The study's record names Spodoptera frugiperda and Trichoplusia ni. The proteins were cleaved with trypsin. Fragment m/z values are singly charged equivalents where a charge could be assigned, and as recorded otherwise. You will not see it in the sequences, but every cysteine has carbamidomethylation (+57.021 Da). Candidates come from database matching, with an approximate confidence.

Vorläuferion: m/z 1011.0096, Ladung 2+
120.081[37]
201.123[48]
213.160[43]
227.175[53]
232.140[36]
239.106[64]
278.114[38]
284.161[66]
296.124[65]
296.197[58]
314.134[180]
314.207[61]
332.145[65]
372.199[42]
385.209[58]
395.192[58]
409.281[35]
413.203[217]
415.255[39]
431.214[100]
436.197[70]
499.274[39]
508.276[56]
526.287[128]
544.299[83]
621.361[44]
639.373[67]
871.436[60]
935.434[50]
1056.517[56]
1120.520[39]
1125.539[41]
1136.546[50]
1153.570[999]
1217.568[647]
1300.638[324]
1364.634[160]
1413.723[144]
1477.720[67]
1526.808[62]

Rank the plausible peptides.
1) ETTVLLFPGQGSQQVGM[+15.9949]GR (99%)

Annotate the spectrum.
{"1153.57": "y12-CH4SO", "1217.57": "y12", "1300.64": "y13-CH4SO", "413.20": "b4-H2O", "314.13": "b3-H2O", "1364.63": "y13", "1413.72": "y14-CH4SO", "526.29": "b5-H2O", "431.21": "b4", "544.30": "b5", "436.20": "y4", "1477.72": "y14", "639.37": "b6-H2O", "332.15": "b3", "1526.81": "y15-CH4SO", "314.21": "int. TVL", "871.44": "y9-CH4SO", "296.20": "int. TVL-H2O", "1056.52": "y11-CH4SO", "227.18": "int. LL", "935.43": "y9", "201.12": "int. TV", "213.16": "int. VL", "372.20": "y4-CH4SO", "415.26": "int. TTVL", "1120.52": "y11", "120.08": "immonium F", "232.14": "y2"}

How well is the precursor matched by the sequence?
Compared with the calculated m/z (1011.0097), the error amounts to -0.1 ppm.

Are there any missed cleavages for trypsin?
Zero missed sites.

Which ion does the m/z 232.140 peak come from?
The peak at m/z 232.140 is y2: the last 2 residues (GR), charge 1+.